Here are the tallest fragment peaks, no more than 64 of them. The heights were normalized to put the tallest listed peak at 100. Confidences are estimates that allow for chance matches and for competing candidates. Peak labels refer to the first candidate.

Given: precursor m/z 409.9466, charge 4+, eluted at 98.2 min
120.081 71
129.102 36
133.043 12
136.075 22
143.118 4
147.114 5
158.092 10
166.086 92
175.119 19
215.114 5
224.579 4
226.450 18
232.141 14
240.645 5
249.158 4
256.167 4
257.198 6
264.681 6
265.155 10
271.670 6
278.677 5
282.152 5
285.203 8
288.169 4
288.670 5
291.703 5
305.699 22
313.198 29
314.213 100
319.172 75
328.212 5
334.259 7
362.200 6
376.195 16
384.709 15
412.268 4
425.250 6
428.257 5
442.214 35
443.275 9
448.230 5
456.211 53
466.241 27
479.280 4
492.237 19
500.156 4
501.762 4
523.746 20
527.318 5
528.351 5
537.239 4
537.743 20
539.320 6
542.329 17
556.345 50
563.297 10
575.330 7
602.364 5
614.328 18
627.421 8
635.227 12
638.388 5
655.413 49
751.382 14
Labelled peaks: imm(F) (120.08), imm(C(cam)) (133.04), imm(Y) (136.08), y1-NH3 (158.09), y1 (175.12), y2-NH3 (215.11), y2 (232.14), internal GVV (256.17), y5++ (282.15), a3 (285.20), b3 (313.20), y3 (319.17), b7++ (376.20), b4 (412.27), y4-H2O (448.23), b8++ (456.21), y4 (466.24), internal SDHC(cam) (500.16), b9++ (537.74), y5 (563.30), b6 (614.33), b7 (751.38)
Possible peptides:
#1 RGVVSDHC(cam)YPFSGR (near certain, 99%)
Modifications: carbamidomethylation on C8; Chemical formula: C70H105N23O21S; Residues the ladder does not order: R1-V3, S5-D6

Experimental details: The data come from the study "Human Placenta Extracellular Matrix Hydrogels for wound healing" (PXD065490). Sample species: Homo sapiens. Placental ECM proteins extracted, trypsin digested, C18 desalted; label-free reverse-phase nanoLC (Vanquish Neo) on Orbitrap Exploris 480 with FAIMS Pro. Experimental condition: material: decellularized placental extracellular matrix. Proteins were subjected to digestion with trypsin. Acquisition was done on Orbitrap Exploris 480.